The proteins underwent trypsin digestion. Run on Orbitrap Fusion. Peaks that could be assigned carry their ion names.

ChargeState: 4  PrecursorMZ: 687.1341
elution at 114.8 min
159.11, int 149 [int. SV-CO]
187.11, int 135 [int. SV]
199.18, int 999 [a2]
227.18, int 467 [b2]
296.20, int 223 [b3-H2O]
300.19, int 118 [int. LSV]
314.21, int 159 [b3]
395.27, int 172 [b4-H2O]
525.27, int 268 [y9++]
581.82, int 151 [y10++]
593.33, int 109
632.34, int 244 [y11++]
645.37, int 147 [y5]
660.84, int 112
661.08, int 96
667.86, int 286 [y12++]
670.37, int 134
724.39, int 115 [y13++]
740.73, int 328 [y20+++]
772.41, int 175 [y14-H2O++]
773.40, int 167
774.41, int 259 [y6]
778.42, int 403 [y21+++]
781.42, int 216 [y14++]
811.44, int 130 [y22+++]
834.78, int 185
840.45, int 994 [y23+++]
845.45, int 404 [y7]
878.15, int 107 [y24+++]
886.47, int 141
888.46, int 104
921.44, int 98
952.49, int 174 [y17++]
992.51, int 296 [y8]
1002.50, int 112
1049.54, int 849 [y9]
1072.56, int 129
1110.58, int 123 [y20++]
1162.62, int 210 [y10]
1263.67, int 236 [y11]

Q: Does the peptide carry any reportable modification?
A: No, nothing to report.

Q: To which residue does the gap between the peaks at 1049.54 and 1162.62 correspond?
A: For a gap of 113.08, the match is leucine or isoleucine (L/I), with residue mass 113.08.

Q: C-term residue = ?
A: Lysine, symbol K.

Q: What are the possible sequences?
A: {"LLSVLSTKENVNLATLGFAEENVRK": "99%"}